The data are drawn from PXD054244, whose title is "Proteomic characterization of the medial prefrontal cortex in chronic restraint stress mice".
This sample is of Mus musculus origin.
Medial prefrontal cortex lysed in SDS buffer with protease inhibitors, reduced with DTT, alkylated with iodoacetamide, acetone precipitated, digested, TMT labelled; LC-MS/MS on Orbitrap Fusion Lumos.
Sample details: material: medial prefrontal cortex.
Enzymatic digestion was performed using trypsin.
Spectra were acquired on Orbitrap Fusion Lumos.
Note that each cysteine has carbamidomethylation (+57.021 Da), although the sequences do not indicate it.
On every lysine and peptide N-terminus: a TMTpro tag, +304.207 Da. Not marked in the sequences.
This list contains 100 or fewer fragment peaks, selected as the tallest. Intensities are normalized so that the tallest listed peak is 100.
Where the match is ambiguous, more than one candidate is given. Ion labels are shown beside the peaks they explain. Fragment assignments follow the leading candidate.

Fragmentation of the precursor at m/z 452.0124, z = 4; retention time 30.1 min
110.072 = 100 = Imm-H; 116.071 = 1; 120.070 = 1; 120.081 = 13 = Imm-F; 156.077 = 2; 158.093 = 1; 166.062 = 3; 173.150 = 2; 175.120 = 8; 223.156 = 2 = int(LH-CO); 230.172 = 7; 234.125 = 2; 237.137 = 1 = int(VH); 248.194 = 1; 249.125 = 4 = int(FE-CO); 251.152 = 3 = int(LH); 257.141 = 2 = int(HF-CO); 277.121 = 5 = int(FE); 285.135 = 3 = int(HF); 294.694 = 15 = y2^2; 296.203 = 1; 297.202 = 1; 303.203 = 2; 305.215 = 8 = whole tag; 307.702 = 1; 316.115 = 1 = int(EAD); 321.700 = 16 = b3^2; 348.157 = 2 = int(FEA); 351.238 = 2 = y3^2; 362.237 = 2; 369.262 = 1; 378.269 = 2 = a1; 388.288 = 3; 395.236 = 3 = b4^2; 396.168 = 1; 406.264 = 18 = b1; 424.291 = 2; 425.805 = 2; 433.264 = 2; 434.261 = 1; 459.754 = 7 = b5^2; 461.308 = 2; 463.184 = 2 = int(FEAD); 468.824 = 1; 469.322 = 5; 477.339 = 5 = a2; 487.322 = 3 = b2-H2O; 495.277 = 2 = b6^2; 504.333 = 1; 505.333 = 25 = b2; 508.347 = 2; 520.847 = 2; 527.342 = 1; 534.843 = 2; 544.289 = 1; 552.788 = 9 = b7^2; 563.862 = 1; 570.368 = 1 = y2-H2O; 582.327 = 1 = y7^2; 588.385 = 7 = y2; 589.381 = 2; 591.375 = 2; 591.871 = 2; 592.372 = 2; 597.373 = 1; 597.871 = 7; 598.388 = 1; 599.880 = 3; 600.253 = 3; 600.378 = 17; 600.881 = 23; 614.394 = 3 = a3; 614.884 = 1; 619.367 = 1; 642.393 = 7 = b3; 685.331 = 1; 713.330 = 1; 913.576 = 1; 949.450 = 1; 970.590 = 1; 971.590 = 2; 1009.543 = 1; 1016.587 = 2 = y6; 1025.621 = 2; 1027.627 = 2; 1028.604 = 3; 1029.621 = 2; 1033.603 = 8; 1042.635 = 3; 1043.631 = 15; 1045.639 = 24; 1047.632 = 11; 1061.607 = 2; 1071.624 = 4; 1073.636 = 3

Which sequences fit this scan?
TVHFEADLHK
Est. probability: 99%

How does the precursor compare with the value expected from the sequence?
The computed m/z is 452.0105; the error is therefore +4.2 ppm.

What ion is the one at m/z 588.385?
The annotation at m/z 588.385 is y2, which stands for the last 2 residues (HK), charge 1+.